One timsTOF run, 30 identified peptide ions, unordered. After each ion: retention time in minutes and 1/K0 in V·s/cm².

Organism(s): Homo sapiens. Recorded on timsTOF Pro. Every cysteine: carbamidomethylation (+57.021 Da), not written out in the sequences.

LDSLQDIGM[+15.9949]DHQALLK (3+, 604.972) RT 56.2 min; 1/K0 = 0.880
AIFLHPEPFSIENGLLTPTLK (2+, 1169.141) RT 90.5 min; 1/K0 = 1.313
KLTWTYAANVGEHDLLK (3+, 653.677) RT 58.5 min; 1/K0 = 0.934
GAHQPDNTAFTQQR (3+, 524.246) RT 21.4 min; 1/K0 = 0.772
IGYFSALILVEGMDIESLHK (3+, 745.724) RT 103.5 min; 1/K0 = 1.005
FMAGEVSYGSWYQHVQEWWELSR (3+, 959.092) RT 96.6 min; 1/K0 = 1.032
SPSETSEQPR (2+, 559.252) RT 20.3 min; 1/K0 = 0.880
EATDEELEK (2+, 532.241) RT 20.1 min; 1/K0 = 0.841
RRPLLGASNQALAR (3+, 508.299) RT 25.9 min; 1/K0 = 0.833
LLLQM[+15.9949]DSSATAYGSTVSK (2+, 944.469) RT 50.8 min; 1/K0 = 1.170
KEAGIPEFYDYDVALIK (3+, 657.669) RT 77.5 min; 1/K0 = 0.936
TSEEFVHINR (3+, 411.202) RT 32.3 min; 1/K0 = 0.776
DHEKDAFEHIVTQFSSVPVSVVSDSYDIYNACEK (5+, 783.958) RT 97.3 min; 1/K0 = 1.017
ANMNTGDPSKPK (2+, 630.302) RT 11.6 min; 1/K0 = 0.927
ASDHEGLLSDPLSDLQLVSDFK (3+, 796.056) RT 98.0 min; 1/K0 = 0.957
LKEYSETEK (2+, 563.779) RT 10.6 min; 1/K0 = 0.900
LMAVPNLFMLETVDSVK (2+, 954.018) RT 115.0 min; 1/K0 = 1.238
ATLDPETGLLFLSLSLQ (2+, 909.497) RT 112.8 min; 1/K0 = 1.138
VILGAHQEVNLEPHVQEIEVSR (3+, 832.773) RT 57.1 min; 1/K0 = 1.023
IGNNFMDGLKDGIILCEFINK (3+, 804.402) RT 92.9 min; 1/K0 = 0.952
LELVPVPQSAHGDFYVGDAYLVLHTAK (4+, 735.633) RT 84.5 min; 1/K0 = 1.020
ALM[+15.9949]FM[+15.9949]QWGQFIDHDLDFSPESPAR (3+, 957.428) RT 92.8 min; 1/K0 = 1.016
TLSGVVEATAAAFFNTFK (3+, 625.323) RT 110.2 min; 1/K0 = 0.952
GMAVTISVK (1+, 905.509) RT 43.1 min; 1/K0 = 1.210
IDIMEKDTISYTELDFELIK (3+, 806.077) RT 91.2 min; 1/K0 = 0.966
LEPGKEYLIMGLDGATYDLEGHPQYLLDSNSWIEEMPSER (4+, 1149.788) RT 100.1 min; 1/K0 = 1.007
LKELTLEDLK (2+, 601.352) RT 50.4 min; 1/K0 = 0.948
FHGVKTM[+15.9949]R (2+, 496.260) RT 3.1 min; 1/K0 = 0.840
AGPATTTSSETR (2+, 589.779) RT 12.4 min; 1/K0 = 0.885
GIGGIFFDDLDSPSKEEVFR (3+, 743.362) RT 83.2 min; 1/K0 = 0.938